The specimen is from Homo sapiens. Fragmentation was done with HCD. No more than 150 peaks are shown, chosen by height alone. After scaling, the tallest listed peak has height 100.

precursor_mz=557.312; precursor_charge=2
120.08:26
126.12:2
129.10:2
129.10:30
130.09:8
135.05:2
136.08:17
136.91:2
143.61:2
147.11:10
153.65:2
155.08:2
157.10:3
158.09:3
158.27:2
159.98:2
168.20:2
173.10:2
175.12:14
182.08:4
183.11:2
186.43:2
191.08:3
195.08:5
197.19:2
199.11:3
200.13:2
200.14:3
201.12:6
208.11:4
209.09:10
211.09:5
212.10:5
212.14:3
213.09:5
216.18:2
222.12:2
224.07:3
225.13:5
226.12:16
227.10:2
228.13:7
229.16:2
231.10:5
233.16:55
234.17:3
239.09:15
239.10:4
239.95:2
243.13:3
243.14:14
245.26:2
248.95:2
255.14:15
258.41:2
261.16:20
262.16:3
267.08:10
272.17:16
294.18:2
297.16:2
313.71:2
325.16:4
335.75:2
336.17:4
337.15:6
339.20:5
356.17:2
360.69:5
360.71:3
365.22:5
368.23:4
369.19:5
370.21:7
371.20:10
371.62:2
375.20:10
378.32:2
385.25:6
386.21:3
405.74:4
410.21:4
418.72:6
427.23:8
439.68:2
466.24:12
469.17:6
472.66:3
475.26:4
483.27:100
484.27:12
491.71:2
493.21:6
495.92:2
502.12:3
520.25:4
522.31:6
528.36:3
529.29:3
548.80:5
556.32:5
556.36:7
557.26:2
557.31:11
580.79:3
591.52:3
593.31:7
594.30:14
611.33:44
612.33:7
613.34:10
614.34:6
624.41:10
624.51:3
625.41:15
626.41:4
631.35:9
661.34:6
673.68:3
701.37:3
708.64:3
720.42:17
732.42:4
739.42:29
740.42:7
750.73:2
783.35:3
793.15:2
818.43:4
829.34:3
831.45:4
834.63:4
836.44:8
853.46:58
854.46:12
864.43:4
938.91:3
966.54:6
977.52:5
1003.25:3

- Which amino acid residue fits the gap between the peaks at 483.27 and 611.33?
  The match is glutamine (Q): gap 128.06, residue mass 128.06.

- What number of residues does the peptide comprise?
  9 residues.

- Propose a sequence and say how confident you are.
  FLNKQPNPR (prob. 99%)

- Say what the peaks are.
  y1 = 175.12; y2 = 272.17; y3 = 386.21; y4 = 483.27; y5 = 611.33; y6 = 739.42; y6 2+ = 370.21; y7 = 853.46; y7 2+ = 427.23; y8 = 966.54; b2 = 261.16; b3 = 375.20; b5 = 631.35; y1-NH3 = 158.09; y2-NH3 = 255.14; y3-NH3 = 369.19; y4-NH3 = 466.24; y5-NH3 = 594.30; y7-NH3 = 836.44; y7-NH3 2+ = 418.72; y8-NH3 2+ = 475.26; b5-H2O = 613.34; a2 = 233.16; prec-NH3 2+ = 548.80; prec 2+ = 557.31; internal LN-CO = 200.14; internal PN = 212.10; internal QP = 226.12; internal LN = 228.13; internal NK = 243.14; internal NKQ = 371.20; imm. F = 120.08; a2 isotope = 234.17; b2 isotope = 262.16; y4 isotope = 484.27; y5 isotope = 612.33; y6 isotope = 740.42; y7 isotope = 854.46

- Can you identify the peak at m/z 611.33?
  The peak at m/z 611.33 is assigned to y5, which represents the last 5 residues (QPNPR), charge 1+.